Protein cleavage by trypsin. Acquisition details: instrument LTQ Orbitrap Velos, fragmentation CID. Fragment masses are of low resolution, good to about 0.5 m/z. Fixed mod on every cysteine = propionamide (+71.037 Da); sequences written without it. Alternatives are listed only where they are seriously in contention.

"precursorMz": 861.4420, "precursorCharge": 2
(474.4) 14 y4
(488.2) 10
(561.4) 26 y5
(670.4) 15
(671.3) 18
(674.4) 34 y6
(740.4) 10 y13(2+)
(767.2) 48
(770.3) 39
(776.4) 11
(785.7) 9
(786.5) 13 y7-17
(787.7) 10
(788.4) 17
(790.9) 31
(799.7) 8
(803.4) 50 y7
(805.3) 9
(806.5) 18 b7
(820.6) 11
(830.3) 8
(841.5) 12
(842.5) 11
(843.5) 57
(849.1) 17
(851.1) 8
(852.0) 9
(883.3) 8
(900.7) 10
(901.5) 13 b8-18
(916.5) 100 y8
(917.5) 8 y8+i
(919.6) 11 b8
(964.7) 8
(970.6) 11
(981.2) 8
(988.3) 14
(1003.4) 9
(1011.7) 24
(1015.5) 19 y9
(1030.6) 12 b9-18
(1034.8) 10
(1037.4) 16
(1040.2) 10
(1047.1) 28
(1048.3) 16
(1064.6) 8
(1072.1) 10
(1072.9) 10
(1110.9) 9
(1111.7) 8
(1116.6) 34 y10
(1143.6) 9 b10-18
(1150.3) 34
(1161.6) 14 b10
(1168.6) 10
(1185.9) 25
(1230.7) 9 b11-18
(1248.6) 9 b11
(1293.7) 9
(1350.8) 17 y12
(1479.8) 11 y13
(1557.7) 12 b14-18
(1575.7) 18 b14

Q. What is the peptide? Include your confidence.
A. EIESM[Oxidation]TVLELSDLVK
Assignment confidence: 90%

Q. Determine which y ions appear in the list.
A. y4, y5, y6, y7, y8, y9, y10, y12 and y13.